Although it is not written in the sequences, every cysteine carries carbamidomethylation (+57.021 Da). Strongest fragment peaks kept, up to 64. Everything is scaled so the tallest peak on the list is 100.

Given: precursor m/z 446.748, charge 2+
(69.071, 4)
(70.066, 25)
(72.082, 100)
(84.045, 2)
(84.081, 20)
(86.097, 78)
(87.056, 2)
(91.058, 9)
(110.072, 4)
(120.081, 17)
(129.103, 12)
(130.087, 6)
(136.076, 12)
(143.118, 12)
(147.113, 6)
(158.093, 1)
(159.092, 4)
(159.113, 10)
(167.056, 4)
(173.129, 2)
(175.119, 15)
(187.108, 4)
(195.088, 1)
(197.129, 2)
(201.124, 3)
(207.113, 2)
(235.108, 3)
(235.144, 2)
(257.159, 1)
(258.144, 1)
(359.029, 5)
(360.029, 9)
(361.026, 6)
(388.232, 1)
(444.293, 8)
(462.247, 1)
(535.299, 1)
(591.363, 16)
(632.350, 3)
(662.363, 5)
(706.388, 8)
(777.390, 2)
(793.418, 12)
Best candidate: VSDFGLVR (confidence 99%)
Calculated monoisotopic mass: 891.4814 Da | Matched intensity: 61% | Bond coverage: 5 of 7
Peak assignments: immonium V 72.082, immonium L/I 86.097, immonium F 120.081, y1-NH3 158.093, a2 159.113, y1 175.119, b2 187.108, y2-NH3 257.159, y4 444.293, y5 591.363, y6 706.388, y7 793.418

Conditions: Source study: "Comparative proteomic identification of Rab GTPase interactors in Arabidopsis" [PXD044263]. The sample under study is from Arabidopsis thaliana. Sample conditions: strain: Col-0; material: roots; treatment: naphthyl acetic acid; dose: 5 µM; time: 3 days after treatment (17 days growth); medium: 0.3x Murashige and Skoog, 1% sucrose, liquid; extract: anti-GFP co-immunoprecipitation of crosslinked microsomes. The protein sample was treated with trypsin for digestion. The instrument in this experiment was Q Exactive.